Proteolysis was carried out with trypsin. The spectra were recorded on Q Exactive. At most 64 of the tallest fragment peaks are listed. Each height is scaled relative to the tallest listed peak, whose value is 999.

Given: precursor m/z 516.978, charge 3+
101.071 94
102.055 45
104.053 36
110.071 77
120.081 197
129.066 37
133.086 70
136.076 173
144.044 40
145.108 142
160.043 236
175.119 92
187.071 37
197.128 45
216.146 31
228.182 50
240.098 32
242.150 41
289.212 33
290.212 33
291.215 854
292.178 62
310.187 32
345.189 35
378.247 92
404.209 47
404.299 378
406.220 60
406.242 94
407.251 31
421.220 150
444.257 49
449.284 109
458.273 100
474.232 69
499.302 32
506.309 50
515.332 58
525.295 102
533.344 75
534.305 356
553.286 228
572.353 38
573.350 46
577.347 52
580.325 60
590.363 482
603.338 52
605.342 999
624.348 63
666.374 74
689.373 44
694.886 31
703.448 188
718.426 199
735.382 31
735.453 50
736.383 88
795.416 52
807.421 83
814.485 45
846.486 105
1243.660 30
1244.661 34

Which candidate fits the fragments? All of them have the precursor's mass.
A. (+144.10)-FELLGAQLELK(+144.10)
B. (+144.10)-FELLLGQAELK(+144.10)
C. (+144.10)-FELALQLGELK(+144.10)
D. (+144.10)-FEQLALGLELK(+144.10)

C: (+144.10)-FELALQLGELK(+144.10).

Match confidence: 0.99
Marked peaks: 101.071 [immonium Q], 102.055 [immonium E], 120.081 [immonium F], 145.108 [tag ion], 187.071 [GE internal], 242.150 [LQ internal], 291.215 [y_1], 292.178 [b_1], 404.299 [y_2], 407.251 [y_6-H2O^2+], 421.220 [b_2], 506.309 [a_3], 515.332 [y_3-H2O], 533.344 [y_3], 534.305 [b_3], 572.353 [y_4-H2O], 577.347 [a_4], 590.363 [y_4], 605.342 [b_4], 703.448 [y_5], 718.426 [b_5], 814.485 [y_6-NH3], 846.486 [b_6]